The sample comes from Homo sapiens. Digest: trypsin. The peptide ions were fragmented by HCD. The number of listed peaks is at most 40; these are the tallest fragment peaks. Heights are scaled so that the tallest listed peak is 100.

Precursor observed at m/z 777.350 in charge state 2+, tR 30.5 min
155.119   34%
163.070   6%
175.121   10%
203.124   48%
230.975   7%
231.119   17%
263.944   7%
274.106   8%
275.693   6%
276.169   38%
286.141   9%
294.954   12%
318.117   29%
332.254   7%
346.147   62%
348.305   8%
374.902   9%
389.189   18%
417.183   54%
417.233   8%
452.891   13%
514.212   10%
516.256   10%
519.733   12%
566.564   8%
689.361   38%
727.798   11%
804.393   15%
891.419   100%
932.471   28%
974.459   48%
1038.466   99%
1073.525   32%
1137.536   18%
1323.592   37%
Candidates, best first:
- VMDAVM[Oxidation]SDGNLETR (probable)
Formula: C61H104N18O25S2; Taxon: Homo sapiens; Neutral mass: 1552.685 Da; Order not fixed by the main ion series: V1-M2, G9-E12
Peaks accounted for:
| m/z | ion |
|---|---|
| 175.12 | y1 |
| 203.12 | a2 |
| 231.12 | b2 |
| 276.17 | y2 |
| 286.14 | int(DAV) |
| 318.12 | int(MDA) |
| 346.15 | b3 |
| 389.19 | a4 |
| 417.18 | b4 |
| 516.26 | b5 |
| 519.73 | y9^2 |
| 689.36 | y6 |
| 804.39 | y7 |
| 891.42 | y8 |
| 974.46 | y9-CH4SO |
| 1038.47 | y9 |
| 1137.54 | y10 |
| 1323.59 | y12 |